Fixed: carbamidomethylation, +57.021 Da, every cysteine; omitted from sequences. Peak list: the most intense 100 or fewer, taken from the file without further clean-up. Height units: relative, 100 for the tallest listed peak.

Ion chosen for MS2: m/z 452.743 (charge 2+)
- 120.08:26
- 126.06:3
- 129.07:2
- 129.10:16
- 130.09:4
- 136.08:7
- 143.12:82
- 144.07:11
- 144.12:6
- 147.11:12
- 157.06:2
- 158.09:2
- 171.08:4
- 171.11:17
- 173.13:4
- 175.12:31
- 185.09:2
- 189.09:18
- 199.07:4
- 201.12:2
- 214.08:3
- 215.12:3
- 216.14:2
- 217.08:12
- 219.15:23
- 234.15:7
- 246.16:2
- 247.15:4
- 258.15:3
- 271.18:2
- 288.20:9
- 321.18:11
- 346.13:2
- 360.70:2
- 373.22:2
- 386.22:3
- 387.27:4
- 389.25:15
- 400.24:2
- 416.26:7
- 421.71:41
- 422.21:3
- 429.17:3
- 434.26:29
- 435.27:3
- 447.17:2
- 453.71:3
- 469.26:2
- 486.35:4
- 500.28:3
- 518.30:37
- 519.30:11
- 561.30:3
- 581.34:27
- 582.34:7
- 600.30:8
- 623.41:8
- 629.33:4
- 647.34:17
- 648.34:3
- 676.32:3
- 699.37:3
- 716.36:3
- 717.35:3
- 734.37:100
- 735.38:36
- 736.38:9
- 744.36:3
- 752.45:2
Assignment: GLSEETIR - 99%
Modifications: none | Theoretical neutral mass: 903.4662 Da | Matched intensity: 58% | Bond coverage: 6 of 7 | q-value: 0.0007 | Precursor neutral mass: 903.471 Da | Residues the ladder does not order: G1-L2
Peaks accounted for: y(1) at 175.12, y(2) at 288.20, y(3) at 389.25, y(4) at 518.30, y(5) at 647.34, y(6) at 734.37, b(2) at 171.11, b(3) at 258.15, y(1)-NH3 at 158.09, y(2)-NH3 at 271.18, y(4)-H2O at 500.28, y(5)-H2O at 629.33, y(6)-H2O at 716.36, y(6)-NH3 at 717.35, a(2) at 143.12, int(LS-CO) at 173.13, int(SE-CO) at 189.09, int(SE-H2O) at 199.07, int(LS) at 201.12, int(SE) at 217.08, int(SEE) at 346.13, int(SEET) at 447.17, a(2) M+1 at 144.12, y(4) M+1 at 519.30, y(5) M+1 at 648.34, y(6) M+1 at 735.38, y(6) M+2 at 736.38

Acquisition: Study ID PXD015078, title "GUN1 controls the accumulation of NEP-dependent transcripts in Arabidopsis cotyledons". Taxonomy: Arabidopsis thaliana. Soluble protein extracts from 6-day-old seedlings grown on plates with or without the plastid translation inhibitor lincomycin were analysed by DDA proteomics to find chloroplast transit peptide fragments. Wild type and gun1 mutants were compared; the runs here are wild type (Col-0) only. Sample details: strain: Col-0; genotype: wild type; material: seedlings (cotyledons); treatment: lincomycin; time: 6 days after sowing; extract: soluble protein fraction. Enzyme: trypsin. MS instrument: Q Exactive.